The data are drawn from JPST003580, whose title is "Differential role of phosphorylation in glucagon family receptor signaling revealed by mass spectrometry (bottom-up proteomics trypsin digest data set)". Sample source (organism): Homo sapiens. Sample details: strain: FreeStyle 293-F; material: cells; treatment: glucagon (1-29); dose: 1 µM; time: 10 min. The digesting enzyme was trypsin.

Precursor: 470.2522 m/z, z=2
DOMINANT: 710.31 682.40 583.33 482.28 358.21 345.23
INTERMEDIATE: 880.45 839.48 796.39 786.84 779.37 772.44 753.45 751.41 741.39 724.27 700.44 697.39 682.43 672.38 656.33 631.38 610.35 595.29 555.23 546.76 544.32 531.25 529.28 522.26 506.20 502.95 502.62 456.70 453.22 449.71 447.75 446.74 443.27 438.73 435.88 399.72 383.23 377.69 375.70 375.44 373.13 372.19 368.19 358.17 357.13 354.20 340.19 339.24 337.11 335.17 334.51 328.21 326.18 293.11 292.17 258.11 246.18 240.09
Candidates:
1. [Carbamidomethyl]-EAVTHIGR (70%)
2. E[Carbamidomethyl]AVTHIGR (15%)
3. something else (15%)
The fragments leave the site open.
Source protein: Eukaryotic translation initiation factor 4E (EIF4E, P06730)
Species: Homo sapiens
Observed mass: 938.490 Da
Ions assigned (first sequence): y(3) 345.23, y(4) 482.28, y(5) 583.33, y(5)²⁺ 292.17, y(6) 682.40, y(7) 753.45, b(2) 258.11, b(5) 595.29, b(2)-H2O 240.09